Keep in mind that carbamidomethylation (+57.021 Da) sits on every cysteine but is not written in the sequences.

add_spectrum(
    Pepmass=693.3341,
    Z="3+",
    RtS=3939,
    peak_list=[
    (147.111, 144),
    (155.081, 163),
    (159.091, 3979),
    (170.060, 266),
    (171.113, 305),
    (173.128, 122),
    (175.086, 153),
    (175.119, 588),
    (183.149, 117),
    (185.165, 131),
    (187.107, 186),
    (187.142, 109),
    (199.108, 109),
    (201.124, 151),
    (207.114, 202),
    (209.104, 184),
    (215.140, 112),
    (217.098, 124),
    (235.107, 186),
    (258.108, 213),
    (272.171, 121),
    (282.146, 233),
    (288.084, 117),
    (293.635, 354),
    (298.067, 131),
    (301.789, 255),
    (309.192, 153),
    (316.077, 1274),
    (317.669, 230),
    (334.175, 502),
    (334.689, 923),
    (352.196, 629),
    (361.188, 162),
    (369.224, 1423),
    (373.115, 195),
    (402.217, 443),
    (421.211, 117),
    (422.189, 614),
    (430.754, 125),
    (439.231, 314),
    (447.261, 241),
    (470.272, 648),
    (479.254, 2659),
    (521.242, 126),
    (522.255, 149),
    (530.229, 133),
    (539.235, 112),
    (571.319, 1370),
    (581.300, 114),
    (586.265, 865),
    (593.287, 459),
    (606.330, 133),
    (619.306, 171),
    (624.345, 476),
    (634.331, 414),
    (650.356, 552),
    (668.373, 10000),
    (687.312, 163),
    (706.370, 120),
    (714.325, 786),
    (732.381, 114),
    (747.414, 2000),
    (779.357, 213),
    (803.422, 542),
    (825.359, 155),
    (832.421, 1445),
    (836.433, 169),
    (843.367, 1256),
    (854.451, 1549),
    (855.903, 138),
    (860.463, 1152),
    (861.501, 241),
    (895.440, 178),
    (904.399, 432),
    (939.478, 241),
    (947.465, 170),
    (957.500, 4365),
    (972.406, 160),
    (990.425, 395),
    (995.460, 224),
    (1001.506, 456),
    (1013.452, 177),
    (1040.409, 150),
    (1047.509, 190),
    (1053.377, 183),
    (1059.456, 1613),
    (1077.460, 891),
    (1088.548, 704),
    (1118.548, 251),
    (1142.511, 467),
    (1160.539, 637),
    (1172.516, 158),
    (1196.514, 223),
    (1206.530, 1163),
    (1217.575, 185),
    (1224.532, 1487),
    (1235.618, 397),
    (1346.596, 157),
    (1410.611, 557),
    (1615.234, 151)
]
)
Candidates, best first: {"HTSLM[Oxidation]QEFSFWPTTPPR": "almost certain, 99%"}
Modified residues: oxidation on M5 | Theoretical neutral mass: 2076.9727 Da | Error: +3.7 ppm | Share of listed intensity explained: 59% | Cleavages seen: 13 of 16 | Protein match: NIPSNAP domain-containing protein (SMACR_09107, A0A8S8ZKG7) | Position in protein: 212-228 | Taxon: Sordaria macrospora
Peak assignments:
159.091: imm(W)
171.113: internal-PT-CO
173.128: internal-SL-CO
175.119: y1
199.108: internal-PT
201.124: internal-SL
207.114: internal-FS-CO
217.098: internal-FS-H2O
235.107: internal-FS
258.108: internal-QE
272.171: y2
293.635: b5^2+
334.689: y6^2+
352.196: y3-NH3
369.224: y3
422.189: b7^2+
439.231: b4
470.272: y4
530.229: b9-H2O^2+
539.235: b9^2+
571.319: y5
586.265: b5
650.356: y6-H2O
668.373: y6
714.325: b6
825.359: b7-H2O
836.433: y7-H2O
843.367: b7
854.451: y7
990.425: b8
1059.456: b9-H2O
1077.460: b9
1088.548: y9
1160.539: b10-CH4SO
1206.530: b10-H2O
1224.532: b10
1235.618: y10
1410.611: b11
Likely also present: HAPNTILIVATNPCDVLTK, charge 3, m/z 693.04; its peaks: y1 147.111, b2 209.104, b5 521.242, b6 634.331, b7 747.414, y7 832.421, y9 1047.509, y10 1118.548

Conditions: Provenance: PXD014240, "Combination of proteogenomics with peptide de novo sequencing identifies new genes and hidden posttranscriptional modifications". Origin (species): Sordaria macrospora. Experimental condition: strain: R19027 (wild type); genotype: wild type; genome: PRJNA391581; material: mycelium; time: 7 days; medium: BMM liquid medium; method: trypsin digestion, pH 8. Proteolytic enzyme: trypsin.